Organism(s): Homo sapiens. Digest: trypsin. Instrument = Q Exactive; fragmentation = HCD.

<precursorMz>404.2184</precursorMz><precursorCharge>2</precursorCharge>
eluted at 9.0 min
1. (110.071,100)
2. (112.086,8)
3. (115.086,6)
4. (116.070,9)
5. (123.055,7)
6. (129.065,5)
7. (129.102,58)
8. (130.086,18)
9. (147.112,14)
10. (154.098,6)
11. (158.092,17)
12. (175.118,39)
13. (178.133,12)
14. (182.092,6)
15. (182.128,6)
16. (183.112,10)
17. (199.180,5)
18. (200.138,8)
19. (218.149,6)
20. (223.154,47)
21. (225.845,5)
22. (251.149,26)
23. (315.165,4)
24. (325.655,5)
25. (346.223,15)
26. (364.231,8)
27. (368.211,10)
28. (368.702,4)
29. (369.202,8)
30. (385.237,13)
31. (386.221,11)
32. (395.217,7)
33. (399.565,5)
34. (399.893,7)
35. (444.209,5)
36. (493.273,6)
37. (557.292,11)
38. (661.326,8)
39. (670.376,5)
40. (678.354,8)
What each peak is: imm H at 110.07; y1-H2O at 129.10; y1-NH3 at 130.09; y1 at 147.11; y2-H2O at 200.14; y2 at 218.15; a2 at 223.15; b2 at 251.15; y3 at 315.17; b3-H2O at 346.22; b3 at 364.23; parent-H2O(2+) at 395.22; y4 at 444.21; b4 at 493.27; y5 at 557.29; b6 at 661.33; y6 at 670.38
Proposed sequence: HIIEN(-17.03)AK [0.90]
Modifications: ammonia loss on N5; Calculated mass: 806.4287 Da; Share of listed intensity explained: 62%; Residues the ladder does not order: none